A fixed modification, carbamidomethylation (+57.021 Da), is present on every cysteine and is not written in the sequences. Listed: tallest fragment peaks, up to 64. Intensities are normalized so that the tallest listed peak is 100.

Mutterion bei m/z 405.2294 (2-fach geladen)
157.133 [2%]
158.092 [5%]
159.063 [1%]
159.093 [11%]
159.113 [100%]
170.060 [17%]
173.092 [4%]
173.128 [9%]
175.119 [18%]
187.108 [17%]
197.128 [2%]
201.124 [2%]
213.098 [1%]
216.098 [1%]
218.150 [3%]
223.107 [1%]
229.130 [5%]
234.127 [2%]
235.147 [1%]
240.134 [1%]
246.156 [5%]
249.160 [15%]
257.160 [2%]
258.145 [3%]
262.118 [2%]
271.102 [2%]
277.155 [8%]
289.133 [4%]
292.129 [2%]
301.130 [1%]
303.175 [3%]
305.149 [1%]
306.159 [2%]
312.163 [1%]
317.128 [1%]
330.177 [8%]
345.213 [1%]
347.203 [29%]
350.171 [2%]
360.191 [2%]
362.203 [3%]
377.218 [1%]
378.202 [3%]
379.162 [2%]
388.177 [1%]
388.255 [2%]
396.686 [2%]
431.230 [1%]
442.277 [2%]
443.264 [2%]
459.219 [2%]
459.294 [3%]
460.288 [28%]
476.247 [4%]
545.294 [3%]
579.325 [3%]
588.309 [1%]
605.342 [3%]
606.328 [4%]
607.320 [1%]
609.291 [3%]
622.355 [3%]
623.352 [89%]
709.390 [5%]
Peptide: SVYLTAR (99%)
Modifications: none
Theoretical neutral mass: 808.4443 Da
Share of listed intensity explained: 75%
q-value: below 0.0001
Organism: Ruegeria pomeroyi
Observed mass: 808.444 Da
Fragment assignments:
- y1-NH3, 158.092
- a2, 159.113
- int. TA, 173.092
- y1, 175.119
- b2, 187.108
- y2-NH3, 229.130
- y2, 246.156
- int. YL-CO, 249.160
- int. YL, 277.155
- y5-H2O++, 303.175
- y3-NH3, 330.177
- y3, 347.203
- b3, 350.171
- int. YLT-H2O, 360.191
- int. YLT, 378.202
- y4-H2O, 442.277
- y4-NH3, 443.264
- y4, 460.288
- y5-H2O, 605.342
- y5-NH3, 606.328
- y5, 623.352

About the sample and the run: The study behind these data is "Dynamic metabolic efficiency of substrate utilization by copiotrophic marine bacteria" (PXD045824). The study's record names Alteromonas macleodii and Ruegeria pomeroyi DSS-3. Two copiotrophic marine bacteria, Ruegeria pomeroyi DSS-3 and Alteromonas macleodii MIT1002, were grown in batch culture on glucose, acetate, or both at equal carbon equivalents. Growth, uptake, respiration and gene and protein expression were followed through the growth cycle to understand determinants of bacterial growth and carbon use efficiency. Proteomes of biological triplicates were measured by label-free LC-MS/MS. Sample details: strain: DSS-3; material: cells; medium: acetate. Protease: trypsin. The instrument was Orbitrap Fusion.